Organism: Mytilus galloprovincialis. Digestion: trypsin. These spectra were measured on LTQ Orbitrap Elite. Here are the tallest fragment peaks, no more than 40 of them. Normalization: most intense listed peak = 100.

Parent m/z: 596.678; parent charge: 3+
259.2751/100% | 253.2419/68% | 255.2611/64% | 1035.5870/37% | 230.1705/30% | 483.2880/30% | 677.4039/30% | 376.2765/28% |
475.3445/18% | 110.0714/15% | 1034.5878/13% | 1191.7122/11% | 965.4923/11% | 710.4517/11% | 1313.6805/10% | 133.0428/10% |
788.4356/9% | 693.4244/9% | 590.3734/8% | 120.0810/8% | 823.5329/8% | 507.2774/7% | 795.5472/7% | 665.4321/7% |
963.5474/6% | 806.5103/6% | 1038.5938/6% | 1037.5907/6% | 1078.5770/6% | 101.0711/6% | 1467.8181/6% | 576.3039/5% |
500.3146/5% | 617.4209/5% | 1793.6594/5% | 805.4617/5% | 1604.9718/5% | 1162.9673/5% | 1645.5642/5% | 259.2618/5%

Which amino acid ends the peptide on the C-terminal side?
K, that is, lysine.

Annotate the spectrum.
376.28 y1, 475.34 y2, 590.37 y3, 677.40 y4, 805.46 y5, 965.49 y6, 1078.58 y7, 500.31 b2, 710.45 b4, 823.53 b5, 1313.68 b9, 788.44 y5-NH3, 483.29 b2-NH3, 693.42 b4-NH3, 806.51 b5-NH3, 101.07 Imm-Q, 133.04 Imm-C(cam), 230.17 cleaved tag

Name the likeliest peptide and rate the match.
{"(tmt)-RNPLIC(cam)QSDVK(tmt)": "99%"}

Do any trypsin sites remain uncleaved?
1 missed, following R1.

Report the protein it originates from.
Uncharacterized protein (AM593_03328, A0A3L5TSG4), residues 33 to 43.

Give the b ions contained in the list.
b2, b4, b5 and b9.